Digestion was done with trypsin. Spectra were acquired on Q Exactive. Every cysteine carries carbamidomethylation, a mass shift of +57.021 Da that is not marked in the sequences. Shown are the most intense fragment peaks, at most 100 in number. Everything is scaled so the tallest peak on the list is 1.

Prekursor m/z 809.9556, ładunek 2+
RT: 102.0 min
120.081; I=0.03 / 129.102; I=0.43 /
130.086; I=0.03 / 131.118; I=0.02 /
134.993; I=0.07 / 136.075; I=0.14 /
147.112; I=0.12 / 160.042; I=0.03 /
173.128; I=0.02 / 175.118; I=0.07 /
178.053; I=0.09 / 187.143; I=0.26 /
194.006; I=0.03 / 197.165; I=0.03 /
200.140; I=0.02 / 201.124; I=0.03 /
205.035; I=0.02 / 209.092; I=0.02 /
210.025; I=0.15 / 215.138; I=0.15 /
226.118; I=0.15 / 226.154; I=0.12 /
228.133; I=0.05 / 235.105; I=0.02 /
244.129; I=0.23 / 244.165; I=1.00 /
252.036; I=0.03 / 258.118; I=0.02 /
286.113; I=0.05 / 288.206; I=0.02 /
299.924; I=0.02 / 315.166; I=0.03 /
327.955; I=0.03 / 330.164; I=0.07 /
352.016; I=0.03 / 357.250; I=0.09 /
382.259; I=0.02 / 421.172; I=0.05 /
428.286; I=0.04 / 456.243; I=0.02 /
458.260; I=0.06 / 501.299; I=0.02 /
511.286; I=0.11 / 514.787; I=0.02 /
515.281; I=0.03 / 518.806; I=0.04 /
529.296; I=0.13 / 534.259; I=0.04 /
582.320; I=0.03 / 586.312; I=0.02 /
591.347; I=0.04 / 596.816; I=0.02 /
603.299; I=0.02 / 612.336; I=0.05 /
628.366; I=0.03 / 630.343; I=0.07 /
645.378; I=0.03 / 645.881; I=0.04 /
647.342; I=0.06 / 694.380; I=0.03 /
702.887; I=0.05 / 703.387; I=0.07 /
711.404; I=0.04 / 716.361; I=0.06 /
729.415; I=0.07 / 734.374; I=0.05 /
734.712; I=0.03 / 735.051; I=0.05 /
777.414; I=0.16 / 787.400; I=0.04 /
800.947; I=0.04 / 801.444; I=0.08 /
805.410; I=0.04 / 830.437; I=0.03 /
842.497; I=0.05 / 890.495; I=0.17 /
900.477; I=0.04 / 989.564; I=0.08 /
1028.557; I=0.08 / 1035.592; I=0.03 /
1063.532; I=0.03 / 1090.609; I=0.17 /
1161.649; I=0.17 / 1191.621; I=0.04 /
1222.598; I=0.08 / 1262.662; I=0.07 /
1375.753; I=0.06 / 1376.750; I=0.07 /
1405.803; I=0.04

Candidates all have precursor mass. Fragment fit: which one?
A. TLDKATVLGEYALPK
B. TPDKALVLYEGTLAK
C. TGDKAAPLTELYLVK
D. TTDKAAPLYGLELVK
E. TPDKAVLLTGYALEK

Result: A, TLDKATVLGEYALPK. Matched b and y ions by option: 24 for A, 1 for B, 1 for C, 1 for D and 2 for E.

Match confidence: almost certain
Assigned peaks:
147.112	y1
244.165	y2
357.250	y3
428.286	y4
591.347	y5
777.414	y7
890.495	y8
989.564	y9
1090.609	y10
1161.649	y11
645.378	y12^2+
702.887	y13^2+
215.138	b2
330.164	b3
458.260	b4
529.296	b5
630.343	b6
729.415	b7
842.497	b8
1028.557	b10
514.787	b10^2+
1191.621	b11
1262.662	b12
1375.753	b13
129.102	y1-H2O
130.086	y1-NH3
226.154	y2-H2O
694.380	y13-NH3^2+
511.286	b5-H2O
612.336	b6-H2O
711.404	b7-H2O
187.143	a2
501.299	a5
800.947	precursor-H2O^2+
801.444	precursor-NH3^2+
173.128	TV-CO internal
200.140	KA internal
201.124	TV internal
235.105	YA internal
244.129	DK internal
315.166	DKA internal
421.172	GEYA internal
136.075	imm. Y
645.881	y12^2+ isotope
703.387	y13^2+ isotope
1376.750	b13 isotope